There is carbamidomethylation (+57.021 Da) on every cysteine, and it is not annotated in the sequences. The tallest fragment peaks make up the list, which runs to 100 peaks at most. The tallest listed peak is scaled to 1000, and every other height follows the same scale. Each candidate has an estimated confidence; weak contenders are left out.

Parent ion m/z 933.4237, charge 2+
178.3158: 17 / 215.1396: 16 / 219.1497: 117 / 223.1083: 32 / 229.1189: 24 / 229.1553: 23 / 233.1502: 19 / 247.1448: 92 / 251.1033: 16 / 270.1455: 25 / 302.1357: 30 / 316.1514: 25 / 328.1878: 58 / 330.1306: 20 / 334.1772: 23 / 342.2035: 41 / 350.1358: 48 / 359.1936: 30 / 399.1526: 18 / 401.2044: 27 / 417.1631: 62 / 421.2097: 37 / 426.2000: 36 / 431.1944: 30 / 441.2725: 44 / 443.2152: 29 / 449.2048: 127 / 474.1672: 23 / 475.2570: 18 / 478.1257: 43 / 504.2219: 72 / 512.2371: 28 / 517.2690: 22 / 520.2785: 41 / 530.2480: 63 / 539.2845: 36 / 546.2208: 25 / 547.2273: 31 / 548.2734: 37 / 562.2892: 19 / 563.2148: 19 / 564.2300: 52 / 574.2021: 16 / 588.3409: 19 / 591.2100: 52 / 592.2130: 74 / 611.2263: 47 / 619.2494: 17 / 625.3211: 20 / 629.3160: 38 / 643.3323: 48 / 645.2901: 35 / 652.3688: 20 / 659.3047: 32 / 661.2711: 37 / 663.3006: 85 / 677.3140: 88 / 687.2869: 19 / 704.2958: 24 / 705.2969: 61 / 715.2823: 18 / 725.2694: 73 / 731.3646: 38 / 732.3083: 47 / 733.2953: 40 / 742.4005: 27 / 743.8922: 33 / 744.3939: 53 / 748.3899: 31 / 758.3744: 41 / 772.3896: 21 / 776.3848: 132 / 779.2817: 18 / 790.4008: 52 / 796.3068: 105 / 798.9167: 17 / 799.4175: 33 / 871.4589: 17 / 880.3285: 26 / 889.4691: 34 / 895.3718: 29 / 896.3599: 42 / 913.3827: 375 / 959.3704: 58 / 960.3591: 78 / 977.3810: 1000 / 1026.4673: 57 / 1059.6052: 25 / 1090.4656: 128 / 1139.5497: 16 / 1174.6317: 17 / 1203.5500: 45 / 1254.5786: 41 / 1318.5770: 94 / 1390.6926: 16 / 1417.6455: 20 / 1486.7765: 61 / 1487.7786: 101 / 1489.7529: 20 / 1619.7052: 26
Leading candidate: VFSDVDLIPM(+15.99)NDHNAY (99%)
Modifications: oxidation on M10
Formula: C82H120N20O28S
Calculated mass: 1864.8302 Da
Explained intensity: 64%
Bonds covered: 11 of 15
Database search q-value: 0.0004
Precursor neutral mass: 1864.833 Da
Residues the ladder does not order: V1-F2, H13-Y16
Annotation: a2+ = 219.1497 | int(DL) = 229.1189 | b2+ = 247.1448 | int(SDV) = 302.1357 | int(VDL) = 328.1878 | int(DVD) = 330.1306 | b3+ = 334.1772 | int(DLI) = 342.2035 | y3-NH3+ = 350.1358 | int(SDVD) = 417.1631 | a4+ = 421.2097 | b4-H2O+ = 431.1944 | int(VDLI) = 441.2725 | int(DVDL) = 443.2152 | b4+ = 449.2048 | int(PM(+15.99)ND) = 474.1672 | y4+ = 504.2219 | a5+ = 520.2785 | b5+ = 548.2734 | int(PM(+15.99)NDH) = 611.2263 | y5+ = 619.2494 | b6-H2O+ = 645.2901 | b6+ = 663.3006 | y6-H2O+ = 715.2823 | int(PM(+15.99)NDHN) = 725.2694 | y6+ = 733.2953 | a7+ = 748.3899 | b7-H2O+ = 758.3744 | b7+ = 776.3848 | b8-H2O+ = 871.4589 | y7+ = 880.3285 | b8+ = 889.4691 | y8-CH4SO+ = 913.3827 | y8-H2O+ = 959.3704 | y8-NH3+ = 960.3591 | y8+ = 977.3810 | y9-CH4SO+ = 1026.4673 | y9+ = 1090.4656 | y10-CH4SO+ = 1139.5497 | y10+ = 1203.5500 | y11-CH4SO+ = 1254.5786 | y11+ = 1318.5770 | y12+ = 1417.6455 | y14+ = 1619.7052

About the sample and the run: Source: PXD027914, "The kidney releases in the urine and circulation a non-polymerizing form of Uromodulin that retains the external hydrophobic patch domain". Source species: Homo sapiens. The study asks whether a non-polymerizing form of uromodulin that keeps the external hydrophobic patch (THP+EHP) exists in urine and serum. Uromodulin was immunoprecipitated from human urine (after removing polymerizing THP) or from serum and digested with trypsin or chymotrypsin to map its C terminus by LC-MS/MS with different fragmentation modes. Sample conditions: method: Orbitrap Fusion Lumos, chymotrypsin digest, EThcD. Digestion protease: chymotrypsin. Dissociation method: HCD.